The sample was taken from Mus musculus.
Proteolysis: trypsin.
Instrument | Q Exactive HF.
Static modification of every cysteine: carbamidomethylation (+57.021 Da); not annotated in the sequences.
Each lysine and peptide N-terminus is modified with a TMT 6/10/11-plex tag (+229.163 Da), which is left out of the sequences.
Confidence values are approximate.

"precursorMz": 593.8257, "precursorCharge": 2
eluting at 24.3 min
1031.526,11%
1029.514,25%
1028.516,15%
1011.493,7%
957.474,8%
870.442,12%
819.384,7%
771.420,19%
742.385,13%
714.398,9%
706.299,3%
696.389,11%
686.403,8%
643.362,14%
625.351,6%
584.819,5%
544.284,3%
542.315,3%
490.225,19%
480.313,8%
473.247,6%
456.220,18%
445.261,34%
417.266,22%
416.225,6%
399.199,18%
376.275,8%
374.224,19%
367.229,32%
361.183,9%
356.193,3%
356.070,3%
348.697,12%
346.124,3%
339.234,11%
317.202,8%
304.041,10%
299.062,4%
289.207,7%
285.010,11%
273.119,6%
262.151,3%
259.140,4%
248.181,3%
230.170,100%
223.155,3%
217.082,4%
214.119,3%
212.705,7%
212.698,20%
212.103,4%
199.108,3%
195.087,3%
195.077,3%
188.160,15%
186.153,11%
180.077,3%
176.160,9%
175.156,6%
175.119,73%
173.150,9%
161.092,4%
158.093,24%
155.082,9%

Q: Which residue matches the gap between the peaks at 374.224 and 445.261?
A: The separation is 71.037, consistent with alanine (A) at residue mass 71.037.

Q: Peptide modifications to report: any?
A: No, nothing to report.

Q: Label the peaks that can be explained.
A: y1 +R 175.119, y2 +S 262.151, y4 +PG 416.225, y5 +G 473.247, y6 +A 544.284, y8 +PT 742.385, y10 +GA 870.442, b1 +S 317.202, b2 +G 374.224, b3 +A 445.261, b4 +P 542.315, b5 +T 643.362, b6 +A 714.398, b7 +G 771.420, y1-17 158.093, y4-17 399.199, y5-17 456.220, b5-18 625.351, b6-18 696.389, a1 289.207, a3 417.266, a6 686.403, precursor-18^2 584.819, internal GP 155.082, internal PT 199.108, internal GPG 212.103, tag ion 230.170

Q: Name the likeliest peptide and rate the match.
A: SGAPTAGPGSR (90%)

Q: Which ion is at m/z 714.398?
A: Assignment for m/z 714.398: b6, i.e. the first 6 residues (SGAPTA), charge 1+.

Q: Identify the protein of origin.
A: T-complex protein 1 subunit delta (Cct4, P80315), residues 9 to 19.